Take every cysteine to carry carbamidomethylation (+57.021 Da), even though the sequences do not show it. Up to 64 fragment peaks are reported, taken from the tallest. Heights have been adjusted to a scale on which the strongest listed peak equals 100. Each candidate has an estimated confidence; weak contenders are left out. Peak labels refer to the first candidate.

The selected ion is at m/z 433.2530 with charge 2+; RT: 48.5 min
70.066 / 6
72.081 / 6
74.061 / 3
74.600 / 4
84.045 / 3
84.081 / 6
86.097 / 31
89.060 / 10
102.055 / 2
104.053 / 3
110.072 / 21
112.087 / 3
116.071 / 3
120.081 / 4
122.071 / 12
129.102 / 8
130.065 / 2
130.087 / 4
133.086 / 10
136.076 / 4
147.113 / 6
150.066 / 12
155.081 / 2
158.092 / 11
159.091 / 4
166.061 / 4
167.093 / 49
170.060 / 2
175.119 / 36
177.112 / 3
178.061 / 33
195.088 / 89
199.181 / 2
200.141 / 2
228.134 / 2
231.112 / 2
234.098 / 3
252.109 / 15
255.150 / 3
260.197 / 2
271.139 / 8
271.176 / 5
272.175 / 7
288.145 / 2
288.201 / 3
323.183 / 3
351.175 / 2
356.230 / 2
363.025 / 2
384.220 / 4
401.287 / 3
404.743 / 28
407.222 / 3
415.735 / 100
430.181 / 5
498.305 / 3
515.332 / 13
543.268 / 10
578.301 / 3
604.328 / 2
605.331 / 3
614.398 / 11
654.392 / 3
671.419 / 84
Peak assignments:
175.12 → y1
288.20 → y2
401.29 → y3
515.33 → y4
614.40 → y5
671.42 → y6
404.74 → y7^2
195.09 → b2
252.11 → b3
351.18 → b4
578.30 → b6
158.09 → y1-NH3
271.18 → y2-NH3
498.31 → y4-NH3
654.39 → y6-NH3
234.10 → b3-H2O
167.09 → a2
323.18 → a4
200.14 → int. NL-CO
228.13 → int. NL
271.14 → int. GVN
72.08 → imm V
86.10 → imm L/I
110.07 → imm H
112.09 → imm R-NH3
Possible identities:
1. GHGVNLIR | 99%
Modified residues: none
Calculated monoisotopic mass: 864.4930 Da
Share of listed intensity explained: 59%
Backbone bonds with an ion: 7 of 7
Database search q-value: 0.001
From protein: Meso-diaminopimelate D-dehydrogenase (PBR_1759, D8DYD8)
Termini: one end was not made by the enzyme

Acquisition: Organism(s): Segatella baroniae B14. Recorded for this sample: strain: B14; material: cells; medium: M2-B. The digest was prepared with trypsin. Instrument and fragmentation method: Q Exactive HF, HCD.